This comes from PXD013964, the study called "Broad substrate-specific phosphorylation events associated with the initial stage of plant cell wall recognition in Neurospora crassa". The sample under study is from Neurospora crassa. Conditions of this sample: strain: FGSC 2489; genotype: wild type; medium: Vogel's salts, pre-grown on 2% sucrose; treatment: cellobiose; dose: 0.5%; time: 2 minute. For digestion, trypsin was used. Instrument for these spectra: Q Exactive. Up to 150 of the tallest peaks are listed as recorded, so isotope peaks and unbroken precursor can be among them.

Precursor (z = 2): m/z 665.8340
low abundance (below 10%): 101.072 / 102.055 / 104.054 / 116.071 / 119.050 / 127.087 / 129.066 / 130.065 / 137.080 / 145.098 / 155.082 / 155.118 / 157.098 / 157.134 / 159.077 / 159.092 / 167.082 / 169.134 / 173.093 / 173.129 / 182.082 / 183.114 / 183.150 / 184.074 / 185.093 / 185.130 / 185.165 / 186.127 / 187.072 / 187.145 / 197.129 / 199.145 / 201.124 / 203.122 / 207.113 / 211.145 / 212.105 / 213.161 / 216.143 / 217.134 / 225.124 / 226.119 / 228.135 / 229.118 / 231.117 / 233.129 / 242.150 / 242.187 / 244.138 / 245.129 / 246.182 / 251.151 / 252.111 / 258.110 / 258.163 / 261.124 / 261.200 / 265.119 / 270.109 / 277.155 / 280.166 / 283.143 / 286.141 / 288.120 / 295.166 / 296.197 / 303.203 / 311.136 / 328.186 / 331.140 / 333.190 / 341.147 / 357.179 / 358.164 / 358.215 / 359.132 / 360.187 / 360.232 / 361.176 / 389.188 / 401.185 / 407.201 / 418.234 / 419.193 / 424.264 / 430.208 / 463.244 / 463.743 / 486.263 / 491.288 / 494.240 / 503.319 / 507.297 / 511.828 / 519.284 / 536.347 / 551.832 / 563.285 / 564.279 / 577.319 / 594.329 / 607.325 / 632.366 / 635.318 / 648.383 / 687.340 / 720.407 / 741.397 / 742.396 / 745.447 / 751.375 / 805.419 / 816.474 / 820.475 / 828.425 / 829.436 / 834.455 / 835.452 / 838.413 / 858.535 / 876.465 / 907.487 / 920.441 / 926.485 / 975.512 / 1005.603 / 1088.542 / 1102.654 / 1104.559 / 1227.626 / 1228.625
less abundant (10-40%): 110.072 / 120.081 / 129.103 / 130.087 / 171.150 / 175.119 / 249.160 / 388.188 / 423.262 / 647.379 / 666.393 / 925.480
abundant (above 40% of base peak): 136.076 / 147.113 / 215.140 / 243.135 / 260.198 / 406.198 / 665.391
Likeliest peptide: IEYPSFSFGGVK
Confidence: confident
Mods: none | Elemental formula: C64H91N13O18 | Monoisotopic mass: 1329.6605 Da | Error: -5.3 ppm | Intensity explained: 49% | Backbone bonds with an ion: 9 of 11 | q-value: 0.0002 | Source protein: Protein-lysine N-methyltransferase EFM4 (EFM4, Q7RWU0) | Location: 286-297 | Measured neutral mass: 1329.653 Da | Stretches of unproven order: I1-E2, F8-G9
Marked peaks:
ion	m/z
immonium E	102.06
immonium F	120.08
y1-H2O	129.10
y1-NH3	130.09
immonium Y	136.08
immonium Y iso1	137.08
y1	147.11
GV internal	157.10
PS-H2O internal	167.08
PS internal	185.09
a2	215.14
a2 iso1	216.14
b2-H2O	225.12
YP-CO internal	233.13
b2	243.14
b2 iso1	244.14
y2	246.18
YP internal	261.12
y3	303.20
b3-H2O	388.19
b3-H2O iso1	389.19
b3	406.20
b3 iso1	407.20
PSFS internal	419.19
y9^2+	463.24
y9^2+ iso1	463.74
y5	507.30
y6	594.33
y7	741.40
y7 iso1	742.40
y8	828.43
y8 iso1	829.44
y9	925.48
y9 iso1	926.49
y10	1088.54